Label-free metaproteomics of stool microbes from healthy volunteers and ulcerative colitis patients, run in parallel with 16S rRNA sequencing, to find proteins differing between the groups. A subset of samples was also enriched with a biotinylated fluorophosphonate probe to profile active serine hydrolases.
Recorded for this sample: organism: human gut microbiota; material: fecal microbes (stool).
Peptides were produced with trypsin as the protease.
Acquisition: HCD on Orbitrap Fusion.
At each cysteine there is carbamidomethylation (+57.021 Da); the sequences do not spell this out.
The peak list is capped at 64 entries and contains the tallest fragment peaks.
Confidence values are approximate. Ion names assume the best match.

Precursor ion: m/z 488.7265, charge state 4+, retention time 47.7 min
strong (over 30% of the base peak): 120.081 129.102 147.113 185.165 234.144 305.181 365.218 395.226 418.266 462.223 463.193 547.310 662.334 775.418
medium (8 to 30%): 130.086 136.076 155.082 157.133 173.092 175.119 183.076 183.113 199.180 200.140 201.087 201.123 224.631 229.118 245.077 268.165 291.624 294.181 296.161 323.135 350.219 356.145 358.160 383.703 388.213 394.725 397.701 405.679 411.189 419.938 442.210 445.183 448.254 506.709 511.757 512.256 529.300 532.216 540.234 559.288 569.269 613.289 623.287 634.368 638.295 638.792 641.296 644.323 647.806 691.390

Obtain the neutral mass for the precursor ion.
Applying (m/z − 1.00728) × 4 yields 1950.877 Da.

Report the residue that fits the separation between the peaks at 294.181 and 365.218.
The distance between the peaks is 71.037, which fits the residue mass of alanine (A), 71.037.

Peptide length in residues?
Peptide length = 17 residues.

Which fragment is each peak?
immonium F at 120.081; y1-H2O at 129.102; y1-NH3 at 130.086; immonium Y at 136.076; y1 at 147.113; y3++ at 183.113; a2 at 185.165; y2 at 294.181; b3 at 350.219; y3 at 365.218; b7++ at 397.701; int. HGSY at 445.183; y4-CH4SO at 448.254; b8++ at 462.223; b9++ at 511.757; y4 at 512.256; b10++ at 569.269; y5-H2O at 623.287; y5 at 641.296

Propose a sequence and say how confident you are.
LVHGSYHEVDSSEM[Oxidation]AFK
Reliability: 0.99
Next best: none in contention